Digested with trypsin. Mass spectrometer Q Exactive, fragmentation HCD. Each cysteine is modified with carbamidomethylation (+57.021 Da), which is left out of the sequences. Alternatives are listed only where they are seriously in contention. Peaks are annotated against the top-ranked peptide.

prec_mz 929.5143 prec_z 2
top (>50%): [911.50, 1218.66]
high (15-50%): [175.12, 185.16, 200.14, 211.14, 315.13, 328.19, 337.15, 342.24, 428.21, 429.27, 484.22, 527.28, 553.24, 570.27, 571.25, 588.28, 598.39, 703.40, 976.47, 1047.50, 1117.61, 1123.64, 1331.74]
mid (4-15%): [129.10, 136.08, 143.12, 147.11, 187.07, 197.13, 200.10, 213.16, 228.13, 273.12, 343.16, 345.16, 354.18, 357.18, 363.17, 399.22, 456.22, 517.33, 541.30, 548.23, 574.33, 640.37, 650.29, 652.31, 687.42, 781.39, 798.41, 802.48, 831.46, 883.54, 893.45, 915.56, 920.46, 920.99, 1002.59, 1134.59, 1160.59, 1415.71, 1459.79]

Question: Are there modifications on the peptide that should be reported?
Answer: Yes (deamidation on N8).

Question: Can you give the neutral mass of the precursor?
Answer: Computed: 1857.014 Da. Method: (m/z − 1.00728) × 2.

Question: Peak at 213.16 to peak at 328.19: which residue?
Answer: Peak-to-peak difference 115.03; matches aspartate (D), residue mass 115.03.

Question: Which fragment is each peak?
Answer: 147.11 is y1 +K; 517.33 is y5; 703.40 is y7 +GE; 802.48 is y8 +V; 915.56 is y9 +I; 1002.59 is y10 +S; 1117.61 is y11 +N[Deamidated]; 1218.66 is y12 +T; 1331.74 is y13 +I; 1459.79 is y14 +Q; 213.16 is b2 +LV; 328.19 is b3 +D; 399.22 is b4 +A; 527.28 is b5 +Q; 640.37 is b6 +I; 129.10 is y1-18; 185.16 is a2; 920.99 is p-17^2; 315.13 is int(DAQ); 343.16 is int(VGEG); 428.21 is int(DAQI)

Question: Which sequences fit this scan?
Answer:
- LVDAQITN[Deamidated]SIVGEGSILK [high, 99%]

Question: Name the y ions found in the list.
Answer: y1, y5, y7, y8, y9, y10, y11, y12, y13 and y14.

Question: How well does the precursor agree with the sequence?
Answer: Compared with the calculated m/z (929.5120), the error amounts to +2.4 ppm.

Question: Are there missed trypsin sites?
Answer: There are none.

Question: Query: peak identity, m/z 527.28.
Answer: It is b5 at m/z 527.28: the first 5 residues (LVDAQ), charge 1+.